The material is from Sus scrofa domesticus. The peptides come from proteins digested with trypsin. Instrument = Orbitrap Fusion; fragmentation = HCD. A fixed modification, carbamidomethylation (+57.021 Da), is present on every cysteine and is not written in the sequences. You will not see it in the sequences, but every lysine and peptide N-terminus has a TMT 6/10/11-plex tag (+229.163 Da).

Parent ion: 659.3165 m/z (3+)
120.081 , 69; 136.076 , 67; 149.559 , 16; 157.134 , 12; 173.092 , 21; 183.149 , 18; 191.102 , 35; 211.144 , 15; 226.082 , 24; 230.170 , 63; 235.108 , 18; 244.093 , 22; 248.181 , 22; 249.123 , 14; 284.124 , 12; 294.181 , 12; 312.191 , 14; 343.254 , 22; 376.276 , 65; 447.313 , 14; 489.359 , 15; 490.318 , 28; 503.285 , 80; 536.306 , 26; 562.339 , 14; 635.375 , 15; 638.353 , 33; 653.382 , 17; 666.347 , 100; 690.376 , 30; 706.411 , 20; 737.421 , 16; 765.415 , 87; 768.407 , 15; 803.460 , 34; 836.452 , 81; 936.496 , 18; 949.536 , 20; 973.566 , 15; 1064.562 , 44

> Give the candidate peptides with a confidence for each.
LCYVALDFENEMATA [confident, 99%]

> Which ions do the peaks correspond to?
191.102 y2, 343.254 b1, 503.285 b2, 666.347 b3, 765.415 b4, 836.452 b5, 949.536 b6, 1064.562 b7, 173.092 y2-H2O, 638.353 a3, 737.421 a4, 226.082 internal-EN-H2O, 244.093 internal-EN, 120.081 immonium F, 136.076 immonium Y, 230.170 intact tag

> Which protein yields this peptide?
Actin, alpha skeletal muscle (ACTA1, P68137), residues 218 to 232; the same sequence is also encoded elsewhere (other genes: 16).

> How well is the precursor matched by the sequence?
The error is +0.3 ppm, given a calculated m/z of 659.3163.